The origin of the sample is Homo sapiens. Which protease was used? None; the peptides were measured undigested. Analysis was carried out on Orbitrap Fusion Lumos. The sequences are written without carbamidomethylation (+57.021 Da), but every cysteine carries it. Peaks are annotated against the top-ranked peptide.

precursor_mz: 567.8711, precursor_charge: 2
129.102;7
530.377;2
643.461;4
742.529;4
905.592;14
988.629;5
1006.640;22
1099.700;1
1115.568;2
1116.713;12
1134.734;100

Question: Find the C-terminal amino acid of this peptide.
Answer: That is lysine (K).

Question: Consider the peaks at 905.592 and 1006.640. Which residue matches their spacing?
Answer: Between the peaks lies a gap of 101.048, matching threonine (T), for which the residue mass is 101.048.

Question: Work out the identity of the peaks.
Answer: 129.102 -> y1-H2O; 530.377 -> y4; 643.461 -> y5; 742.529 -> y6; 905.592 -> y7; 988.629 -> b8; 1006.640 -> y8; 1134.734 -> p

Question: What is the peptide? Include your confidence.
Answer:
1. KTYVIKRVK - probable, 90%
2. KTYVKRLVK - outside chance, 5%
Another sequence also explains some of the peaks.

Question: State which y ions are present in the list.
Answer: y4, y5, y6, y7 and y8.

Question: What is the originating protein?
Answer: Interferon-induced, double-stranded RNA-activated protein kinase (EIF2AK2, P19525), residues 291 to 299.

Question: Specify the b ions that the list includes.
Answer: b8.

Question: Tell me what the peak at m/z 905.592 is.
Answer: m/z 905.592 represents y7, namely the last 7 residues (YVIKRVK), charge 1+.